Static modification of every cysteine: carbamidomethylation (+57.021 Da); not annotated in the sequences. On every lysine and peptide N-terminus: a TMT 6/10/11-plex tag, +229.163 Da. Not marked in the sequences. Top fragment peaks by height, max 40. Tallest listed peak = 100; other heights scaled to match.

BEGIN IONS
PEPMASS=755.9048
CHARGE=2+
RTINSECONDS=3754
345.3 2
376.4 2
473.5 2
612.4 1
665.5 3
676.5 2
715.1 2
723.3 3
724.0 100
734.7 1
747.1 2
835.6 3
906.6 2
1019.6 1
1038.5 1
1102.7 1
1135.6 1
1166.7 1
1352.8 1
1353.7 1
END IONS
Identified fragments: 665.5 y3, 835.6 y5, 747.1 prec-18^2+, 906.6 y6, 376.4 y1, 676.5 b4, 345.3 b1, 1135.6 b8
Top candidate: DM[Oxidation]LAGICEK (90%)
Mods: oxidation on M2 | Theoretical neutral mass: 1509.7937 Da | Mass error: +0.9 ppm | Matched intensity: 13% | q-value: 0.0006 | Species: Homo sapiens | Observed mass: 1509.795 Da | Stretches of unproven order: M2-L3, G5-I6, C7-E8

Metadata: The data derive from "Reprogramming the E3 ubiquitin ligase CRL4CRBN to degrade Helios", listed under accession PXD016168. Organism of origin: Homo sapiens. Sample conditions: run type: fraction series; strain: Jurkat; material: cells; health: T-cell acute lymphoblastic leukemia cell line; time: 4 hours; tmt channels: vehicle (DMSO) x3, ALV1 1 µM, ALV2 1 µM; fraction: 12. Proteolysis was carried out with trypsin. Fragment spectra were generated by CID and measured on Orbitrap Fusion Lumos. MS2 resolution: low (0.5 m/z tolerance).